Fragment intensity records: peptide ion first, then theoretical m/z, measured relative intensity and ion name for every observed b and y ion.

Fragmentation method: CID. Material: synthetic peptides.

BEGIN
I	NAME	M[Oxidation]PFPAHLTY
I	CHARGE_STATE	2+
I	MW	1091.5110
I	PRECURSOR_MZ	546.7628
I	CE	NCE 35
m/z	rel. int.	annotation
182.081	110	y1
245.095	128	b2
267.140	2	y4 2+
283.129	246	y2
349.160	116	b6 2+
351.184	12	y6 2+
392.164	248	b3
396.213	43	y3
405.702	220	b7 2+
424.719	197	y7 2+
456.226	1000	b8 2+
473.245	33	y8 2+
489.217	12	b4
533.272	31	y4
560.254	30	b5
604.309	18	y5
697.313	150	b6
701.362	392	y6
810.397	267	b7
848.430	187	y7
911.444	102	b8
945.483	32	y8
END

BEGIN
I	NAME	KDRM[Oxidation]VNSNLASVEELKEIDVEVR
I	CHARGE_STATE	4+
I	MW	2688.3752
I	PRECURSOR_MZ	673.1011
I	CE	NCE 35
m/z	rel. int.	annotation
202.119	17	y3 2+
216.116	5	b5 3+
244.129	30	b2
251.653	10	y4 2+
254.131	27	b6 3+
274.136	258	b4 2+
274.187	258	y2
283.141	16	b7 3+
309.166	17	y5 2+
321.156	8	b8 3+
329.854	27	y8 3+
358.850	122	b9 3+
367.549	40	y9 3+
380.692	35	b6 2+
382.529	31	b10 3+
400.230	77	b3
403.230	115	y3
411.540	50	b11 3+
424.208	76	b7 2+
430.230	24	y7 2+
453.577	44	y11 3+
481.230	149	b8 2+
487.577	86	b13 3+
494.277	95	y8 2+
502.298	403	y4
515.610	150	y13 3+
530.591	185	b14 3+
537.772	241	b9 2+
539.289	77	y14 3+
547.266	82	b4
550.819	353	y9 2+
568.286	88	b15 3+
573.290	242	b10 2+
610.984	188	b16 3+
614.998	622	y16 3+
615.340	559	y10 2+
617.325	453	y5
646.334	486	b5
666.340	91	b12 2+
679.862	72	y11 2+
729.396	375	y12 2+
730.409	689	y6
760.377	188	b6
763.058	169	b20 3+
764.058	154	y20 3+
772.912	798	y13 2+
795.383	624	b14 2+
806.072	167	b21 3+
808.430	1000	y14 2+
816.092	348	y21 3+
839.095	78	b22 3+
847.409	142	b7
851.925	438	b15 2+
854.434	409	y22 3+
859.452	518	y7
864.973	354	y15 2+
915.973	124	b16 2+
921.994	174	y16 2+
961.452	40	b8
965.510	190	y17 2+
980.494	94	b17 2+
987.547	190	y8
1022.531	59	y18 2+
1074.536	43	b9
1094.549	20	b19 2+
1100.631	773	y9
1144.084	20	b20 2+
1145.573	35	b10
1145.583	35	y20 2+
1208.605	9	b21 2+
1223.634	3	y21 2+
1229.674	28	y10
1358.716	6	y11
1457.785	3	y12
END

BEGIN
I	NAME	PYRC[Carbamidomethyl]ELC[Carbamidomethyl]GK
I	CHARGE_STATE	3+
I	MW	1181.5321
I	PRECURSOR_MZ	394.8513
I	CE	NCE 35
m/z	rel. int.	annotation
147.113	8	y1
182.586	2	y3 2+
204.134	13	y2
209.116	7	b3 2+
239.128	3	y4 2+
261.123	10	b2
289.131	15	b4 2+
303.649	1	y5 2+
353.652	68	b5 2+
364.165	76	y3
383.665	5	y6 2+
410.195	28	b6 2+
417.224	8	b3
461.715	133	y7 2+
477.249	61	y4
490.210	28	b7 2+
518.721	27	b8 2+
543.247	1000	y8 2+
577.255	3	b4
606.292	9	y5
706.298	13	b5
766.322	7	y6
819.382	19	b6
END

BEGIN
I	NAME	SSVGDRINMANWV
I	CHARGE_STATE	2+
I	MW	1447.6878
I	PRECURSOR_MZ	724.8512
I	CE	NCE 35
m/z	rel. int.	annotation
274.140	9	b3
304.166	129	y2
331.161	3	b4
358.190	3	b7 2+
415.212	11	b8 2+
418.208	62	y3
446.188	12	b5
480.732	15	b9 2+
489.246	72	y4
502.261	7	y8 2+
516.251	10	b10 2+
559.774	23	y9 2+
573.272	68	b11 2+
588.285	16	y10 2+
602.289	67	b6
620.286	82	y5
637.819	45	y11 2+
666.312	1000	b12 2+
681.335	28	y12 2+
715.373	283	b7
734.329	22	y6
829.416	97	b8
847.413	24	y7
960.457	215	b9
1003.514	15	y8
1031.494	224	b10
1118.541	10	y9
1145.537	304	b11
1175.563	33	y10
1274.631	3	y11
1331.616	3	b12
1361.663	1	y12
END

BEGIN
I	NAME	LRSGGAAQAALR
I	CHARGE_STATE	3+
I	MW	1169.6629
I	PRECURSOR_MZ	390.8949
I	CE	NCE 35
m/z	rel. int.	annotation
175.119	43	y1
180.124	2	y3 2+
215.642	36	y4 2+
271.656	39	b6 2+
279.672	260	y5 2+
288.203	124	y2
307.174	390	b7 2+
350.709	22	y7 2+
357.224	45	b3
359.240	420	y3
371.204	1000	b8 2+
379.219	14	y8 2+
406.722	359	b9 2+
407.730	205	y9 2+
414.246	2	b4
430.277	711	y4
442.241	147	b10 2+
451.246	6	y10 2+
471.267	14	b5
498.783	57	b11 2+
529.297	4	y11 2+
542.305	171	b6
558.336	250	y5
613.342	198	b7
629.373	14	y6
700.410	4	y7
741.400	26	b8
812.437	1	b9
883.474	1	b10
END

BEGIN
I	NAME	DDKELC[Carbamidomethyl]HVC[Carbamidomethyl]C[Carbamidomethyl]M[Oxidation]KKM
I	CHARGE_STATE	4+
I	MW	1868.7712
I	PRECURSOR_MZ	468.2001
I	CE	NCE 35
m/z	rel. int.	annotation
136.088	2	y3 3+
150.058	20	y1
180.082	2	b3 2+
185.099	30	y4 3+
231.061	20	b2
238.443	2	y5 3+
244.603	9	b4 2+
277.145	4	y4 2+
278.153	11	y2
291.786	3	y6 3+
300.129	1	b7 3+
301.145	10	b5 2+
333.152	5	b8 3+
357.161	5	y5 2+
359.156	15	b3
370.496	28	y8 3+
381.160	11	b6 2+
386.495	9	b9 3+
423.839	337	y9 3+
437.176	44	y6 2+
439.839	1000	b10 3+
449.690	74	b7 2+
461.534	5	y10 3+
486.710	93	y7 2+
488.199	50	b4
499.224	53	b8 2+
504.548	57	y11 3+
531.549	33	b12 3+
547.246	165	y12 3+
553.284	121	y4
555.240	98	y8 2+
574.247	197	b13 3+
585.589	44	y13 3+
601.283	41	b5
635.255	30	y9 2+
659.255	10	b10 2+
691.797	17	y10 2+
713.314	7	y5
732.772	6	b11 2+
756.318	20	y11 2+
761.313	11	b6
796.820	10	b12 2+
820.366	1	y12 2+
873.345	5	y6
898.372	4	b7
972.413	2	y7
997.441	2	b8
1157.471	1	b9
1464.537	1	b11
END

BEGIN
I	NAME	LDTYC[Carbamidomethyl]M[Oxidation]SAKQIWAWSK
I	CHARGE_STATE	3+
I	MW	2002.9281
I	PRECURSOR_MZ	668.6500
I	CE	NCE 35
m/z	rel. int.	annotation
210.616	5	y3 2+
229.118	61	b2
234.145	34	y2
246.134	2	y4 2+
330.166	26	b3
339.174	40	y5 2+
395.716	7	y6 2+
420.224	56	y3
459.745	24	y7 2+
491.261	96	y4
493.229	27	b4
523.793	28	y8 2+
543.733	10	b9 2+
559.311	34	y9 2+
602.827	57	y10 2+
607.763	173	b10 2+
653.260	58	b5
664.305	3	b11 2+
676.345	40	y11 2+
677.341	422	y5
756.360	271	y12 2+
757.344	147	b12 2+
790.425	89	y6
792.863	31	b13 2+
800.295	10	b6
837.892	267	y13 2+
885.903	23	b14 2+
887.327	6	b7
888.416	1000	y14 2+
918.483	51	y7
929.419	31	b15 2+
945.929	246	y15 2+
958.365	32	b8
1046.578	4	y8
1086.459	22	b9
1117.615	4	y9
1204.647	1	y10
1214.518	26	b10
1327.602	3	b11
1351.683	1	y11
1674.777	1	y13
END

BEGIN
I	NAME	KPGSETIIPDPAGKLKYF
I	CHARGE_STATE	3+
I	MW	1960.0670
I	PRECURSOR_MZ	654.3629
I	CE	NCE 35
m/z	rel. int.	annotation
226.155	10	b2
229.126	6	y3 2+
250.129	1	b5 2+
283.176	7	b3
329.150	59	y2
349.715	2	y5 2+
357.195	11	b7 2+
370.208	33	b4
378.226	10	y6 2+
413.737	24	b8 2+
413.745	24	y7 2+
457.245	24	y3
462.263	1000	b9 2+
462.271	1000	y8 2+
499.251	13	b5
519.777	32	b10 2+
519.785	32	y9 2+
568.303	8	b11 2+
568.311	505	y10 2+
570.329	43	y4
600.299	83	b6
603.822	20	b12 2+
624.853	46	y11 2+
681.395	27	y12 2+
696.380	26	b14 2+
698.424	86	y5
713.383	189	b7
731.919	23	y13 2+
752.922	60	b15 2+
755.445	103	y6
796.440	15	y14 2+
816.970	177	b16 2+
826.467	511	b8
826.482	511	y7
868.467	38	y16 2+
898.501	114	b17 2+
916.993	85	y17 2+
923.520	203	b9
923.535	203	y8
1038.547	380	b10
1038.562	380	y9
1135.599	115	b11
1135.615	115	y10
1206.636	7	b12
1248.699	2	y11
1263.658	4	b13
1391.753	1	b14
1462.830	1	y13
1591.873	1	y14
END